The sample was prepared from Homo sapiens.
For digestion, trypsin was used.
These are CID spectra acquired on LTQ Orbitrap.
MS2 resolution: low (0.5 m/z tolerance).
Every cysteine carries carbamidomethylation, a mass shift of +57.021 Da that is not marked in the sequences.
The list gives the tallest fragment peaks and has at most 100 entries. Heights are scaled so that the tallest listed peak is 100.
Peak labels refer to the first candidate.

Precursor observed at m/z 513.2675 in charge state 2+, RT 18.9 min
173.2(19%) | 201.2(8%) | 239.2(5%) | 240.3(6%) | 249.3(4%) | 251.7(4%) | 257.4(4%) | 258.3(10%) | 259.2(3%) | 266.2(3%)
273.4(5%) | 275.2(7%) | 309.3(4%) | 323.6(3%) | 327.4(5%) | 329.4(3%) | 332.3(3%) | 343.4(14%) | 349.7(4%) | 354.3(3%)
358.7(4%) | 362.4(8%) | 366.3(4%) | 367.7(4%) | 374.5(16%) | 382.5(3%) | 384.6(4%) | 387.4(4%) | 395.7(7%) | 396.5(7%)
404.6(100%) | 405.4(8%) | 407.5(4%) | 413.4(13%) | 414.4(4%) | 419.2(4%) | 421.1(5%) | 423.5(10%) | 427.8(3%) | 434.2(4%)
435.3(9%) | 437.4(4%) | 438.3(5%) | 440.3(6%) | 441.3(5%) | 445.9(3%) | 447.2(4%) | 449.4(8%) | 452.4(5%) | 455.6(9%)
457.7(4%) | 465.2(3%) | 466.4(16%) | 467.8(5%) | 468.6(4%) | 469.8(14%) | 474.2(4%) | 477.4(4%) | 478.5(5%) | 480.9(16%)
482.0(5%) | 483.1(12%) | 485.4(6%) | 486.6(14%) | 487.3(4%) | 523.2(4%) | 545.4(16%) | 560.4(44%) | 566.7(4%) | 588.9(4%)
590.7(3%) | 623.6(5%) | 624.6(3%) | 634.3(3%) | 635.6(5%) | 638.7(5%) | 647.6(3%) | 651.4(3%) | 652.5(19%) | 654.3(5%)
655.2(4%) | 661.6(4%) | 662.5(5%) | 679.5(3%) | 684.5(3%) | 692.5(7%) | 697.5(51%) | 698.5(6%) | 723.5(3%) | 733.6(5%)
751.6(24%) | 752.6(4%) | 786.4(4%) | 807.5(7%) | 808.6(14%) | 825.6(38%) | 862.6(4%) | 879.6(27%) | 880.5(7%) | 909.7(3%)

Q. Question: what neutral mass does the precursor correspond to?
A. Take the m/z, subtract 1.00728, multiply what remains by 2, and you get 1024.520 Da.

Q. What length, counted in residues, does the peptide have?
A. The peptide is 8 residues long.

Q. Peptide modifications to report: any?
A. No, there is none to report.

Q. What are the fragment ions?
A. 275.2 = y2, 374.5 = y3, 560.4 = y4, 697.5 = y5, 825.6 = y6, 413.4 = y6++, 469.8 = y7++, 201.2 = b2, 329.4 = b3, 466.4 = b4, 652.5 = b5, 751.6 = b6, 879.6 = b7, 258.3 = y2-NH3, 808.6 = y6-NH3, 733.6 = b6-H2O, 862.6 = b7-NH3, 173.2 = a2, 698.5 = y5 M+1, 752.6 = b6 M+1, 880.5 = b7 M+1

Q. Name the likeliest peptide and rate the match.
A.
#1 SIQHWVQK, probability 99%

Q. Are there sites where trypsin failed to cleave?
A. There are none.

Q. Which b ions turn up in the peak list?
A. b2, b3, b4, b5, b6 and b7.